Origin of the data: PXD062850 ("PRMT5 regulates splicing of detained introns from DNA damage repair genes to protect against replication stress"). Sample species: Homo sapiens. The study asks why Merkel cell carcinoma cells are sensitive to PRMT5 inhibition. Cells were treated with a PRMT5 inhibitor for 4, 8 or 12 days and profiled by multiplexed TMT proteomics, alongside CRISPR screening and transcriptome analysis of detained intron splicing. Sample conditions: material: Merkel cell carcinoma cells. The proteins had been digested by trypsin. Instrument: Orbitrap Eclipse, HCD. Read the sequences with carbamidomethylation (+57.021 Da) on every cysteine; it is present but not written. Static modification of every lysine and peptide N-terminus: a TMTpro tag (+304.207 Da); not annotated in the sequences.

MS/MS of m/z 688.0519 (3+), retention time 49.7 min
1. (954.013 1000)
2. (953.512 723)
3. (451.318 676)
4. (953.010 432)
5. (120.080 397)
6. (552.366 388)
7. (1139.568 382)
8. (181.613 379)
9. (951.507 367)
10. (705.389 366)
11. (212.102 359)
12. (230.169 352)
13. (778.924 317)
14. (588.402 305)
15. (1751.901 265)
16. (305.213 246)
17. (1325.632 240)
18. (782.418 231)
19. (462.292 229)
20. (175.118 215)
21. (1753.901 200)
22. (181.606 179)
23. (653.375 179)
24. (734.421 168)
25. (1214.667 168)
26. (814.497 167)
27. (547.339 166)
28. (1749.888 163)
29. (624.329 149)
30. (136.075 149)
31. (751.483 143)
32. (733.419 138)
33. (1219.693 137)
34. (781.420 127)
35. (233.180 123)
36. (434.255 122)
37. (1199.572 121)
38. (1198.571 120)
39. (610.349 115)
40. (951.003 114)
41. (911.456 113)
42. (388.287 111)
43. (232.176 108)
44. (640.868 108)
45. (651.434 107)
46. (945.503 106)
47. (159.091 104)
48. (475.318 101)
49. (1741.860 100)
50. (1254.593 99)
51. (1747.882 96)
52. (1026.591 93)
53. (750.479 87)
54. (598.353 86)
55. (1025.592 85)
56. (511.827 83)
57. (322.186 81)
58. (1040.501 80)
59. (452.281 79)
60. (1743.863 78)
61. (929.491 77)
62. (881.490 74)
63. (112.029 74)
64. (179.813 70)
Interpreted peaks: 175.118 [y1 +R]; 322.186 [y2 +F]; 653.375 [y5 +FLA]; 782.418 [y6 +E]; 911.456 [y7 +E]; 1040.501 [y8 +E]; 1139.568 [y9 +V]; 1254.593 [y10 +D]; 1325.632 [y11 +A]; 462.292 [b3++ +KAD]; 511.827 [b4++ +V]; 640.868 [b6++ +EE]; 705.389 [b7++ +E]; 778.924 [b8++ +F]; 120.080 [immonium F]; 305.213 [cleaved tag]
Sequences that fit:
1. KADVEEEFLAFR | 99%
Chemical formula: C82[13C]14H150N18[15N]4O27
Precursor error: -2.6 ppm
Intensity explained: 26%
Backbone bonds with an ion: 10 of 11
Protein match: Proliferation marker protein Ki-67 (MKI67, P46013)
Organism: Homo sapiens
Order taken from the database: L9-A10